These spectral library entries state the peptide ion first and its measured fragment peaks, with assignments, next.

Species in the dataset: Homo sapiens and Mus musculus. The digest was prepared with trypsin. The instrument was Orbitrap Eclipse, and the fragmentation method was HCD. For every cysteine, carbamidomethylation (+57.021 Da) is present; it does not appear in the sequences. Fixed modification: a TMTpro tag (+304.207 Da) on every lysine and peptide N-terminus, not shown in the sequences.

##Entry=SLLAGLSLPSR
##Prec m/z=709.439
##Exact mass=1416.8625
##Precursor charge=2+
mass	I	Ion
1287.733	5
1285.728	5
1284.729	2
1262.750	30
1256.733	100
1245.730	5
1242.723	5
1239.713	13
1238.722	9
1188.705	4
1185.697	6
1167.672	3
1113.662	10
1041.662	4	b8-H2O
1026.629	9	y10
946.589	11	b7
928.578	9	b7-H2O
913.546	9	y9
898.539	3
859.556	7	b6
831.562	3	a6
800.462	12	y8
746.473	16	b5
732.494	2
729.425	8	y7
700.432	4	precursor-H2O++
689.452	9	b4
672.403	2	y6
618.415	12	b3
588.404	2
559.320	5	y5
555.350	3
537.340	3
533.325	2
505.331	11	b2
487.320	2	b2-H2O
477.336	3	a2
475.320	3
472.287	5	y4
455.262	2	y4-NH3
451.320	4
450.316	2
442.267	2
424.255	4
392.247	13	b1
364.252	2	a1
359.204	14	y3
342.177	24	y3-NH3
341.194	2	y3-H2O
311.172	2
305.214	5	intact tag
299.172	4
245.124	4	y2-NH3
240.134	3
233.180	5
232.177	2
230.170	6
185.092	3	internal-PS
181.482	3
181.475	34
175.119	14	y1
158.092	3	y1-NH3
139.640	2
139.636	2
Confidence: almost certain